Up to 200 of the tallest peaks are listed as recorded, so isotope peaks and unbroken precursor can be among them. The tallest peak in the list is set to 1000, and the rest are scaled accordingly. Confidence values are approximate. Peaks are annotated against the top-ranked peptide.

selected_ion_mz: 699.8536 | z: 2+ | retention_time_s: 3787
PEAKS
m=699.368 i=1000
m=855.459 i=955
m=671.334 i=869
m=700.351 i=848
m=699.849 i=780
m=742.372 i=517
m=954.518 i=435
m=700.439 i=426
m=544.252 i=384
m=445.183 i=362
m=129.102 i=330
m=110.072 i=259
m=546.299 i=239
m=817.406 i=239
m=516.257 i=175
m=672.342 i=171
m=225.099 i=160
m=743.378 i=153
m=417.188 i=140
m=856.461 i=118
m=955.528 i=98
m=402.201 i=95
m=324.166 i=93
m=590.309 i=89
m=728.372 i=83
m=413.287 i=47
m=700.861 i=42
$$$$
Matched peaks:
mz,ion
402.20,y4
671.33,y7 +PAT
742.37,y8 +A
855.46,y9 +L
954.52,y10 +V
546.30,y11²⁺ +H
445.18,b4
544.25,b5 +V
728.37,b7 +LA
129.10,y1-H2O
417.19,a4
516.26,a5
699.85,precursor²⁺
225.10,int SH
324.17,int SHV
110.07,Imm-H
672.34,y7 iso1
700.35,precursor²⁺ iso1
743.38,y8 iso1
856.46,y9 iso1
955.53,y10 iso1
Proposed peptide: GYSHVLAPATTN[Ammonia-loss]GK 35%
Measured neutral mass: 1397.693 Da

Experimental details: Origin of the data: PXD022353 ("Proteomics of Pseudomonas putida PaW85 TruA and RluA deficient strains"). Sample from Pseudomonas putida KT2440. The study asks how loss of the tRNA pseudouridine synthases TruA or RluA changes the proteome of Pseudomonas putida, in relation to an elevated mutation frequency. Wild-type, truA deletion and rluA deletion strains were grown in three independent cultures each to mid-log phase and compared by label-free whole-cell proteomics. Sample conditions: strain: PaW85 (KT2440 isogenic); material: whole cells; genotype: rluA deletion; medium: M9 glucose + casamino acids; time: mid-log phase. Peptides were generated by digestion with trypsin. Source instrument: LTQ Orbitrap XL.